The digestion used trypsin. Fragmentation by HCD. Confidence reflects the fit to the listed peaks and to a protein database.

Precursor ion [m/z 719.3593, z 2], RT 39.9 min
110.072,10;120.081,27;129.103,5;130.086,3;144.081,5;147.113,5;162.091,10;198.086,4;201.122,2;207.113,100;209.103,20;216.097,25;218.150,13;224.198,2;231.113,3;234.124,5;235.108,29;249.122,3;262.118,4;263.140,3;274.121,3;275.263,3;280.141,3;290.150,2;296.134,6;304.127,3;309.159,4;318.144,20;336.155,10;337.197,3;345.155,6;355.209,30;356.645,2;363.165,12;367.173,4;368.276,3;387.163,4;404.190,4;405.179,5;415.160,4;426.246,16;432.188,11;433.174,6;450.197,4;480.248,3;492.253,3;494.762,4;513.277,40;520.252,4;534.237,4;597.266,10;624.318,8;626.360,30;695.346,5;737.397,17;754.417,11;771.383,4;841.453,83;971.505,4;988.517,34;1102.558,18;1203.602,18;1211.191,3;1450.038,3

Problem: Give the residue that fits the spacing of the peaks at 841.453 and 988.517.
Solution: Observed 147.064, residue mass 147.068, matched to phenylalanine (F).

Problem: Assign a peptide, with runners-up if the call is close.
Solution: SFTNFSQLSAHAK
How sure: secure

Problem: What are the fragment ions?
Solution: a2+ 207.113, y8+ 841.453, y5+ 513.277, y9+ 988.517, y6+ 626.360, y3+ 355.209, b2+ 235.108, imm F 120.081, internal-TN 216.097, b3-H2O+ 318.144, internal-AH 209.103, y11+ 1203.602, y10+ 1102.558, y7-NH3+ 737.397, y4+ 426.246, y2+ 218.150, internal-FTN 363.165, y7+ 754.417, b4-H2O+ 432.188, b3+ 336.155, b5+ 597.266, imm H 110.072, internal-SAH 296.134, internal-FTN-H2O 345.155, b4-NH3+ 433.174, y1+ 147.113, y1-H2O+ 129.103, internal-NF-CO 234.124, internal-TN-H2O 198.086, internal-NF 262.118, b4+ 450.197, y9++ 494.762, internal-SAHA 367.173, y1-NH3+ 130.086, internal-FT-H2O 231.113, y3-H2O+ 337.197, internal-AHA 280.141, internal-FT 249.122, y2-NH3+ 201.122

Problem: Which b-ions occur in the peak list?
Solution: b2, b3, b4 and b5.

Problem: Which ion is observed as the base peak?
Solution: m/z 207.113, ion a2+, the first 2 residues (SF), charge 1+, minus CO.

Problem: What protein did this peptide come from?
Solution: Zinc finger protein 562 (ZNF562, Q6V9R5), residues 268 to 280.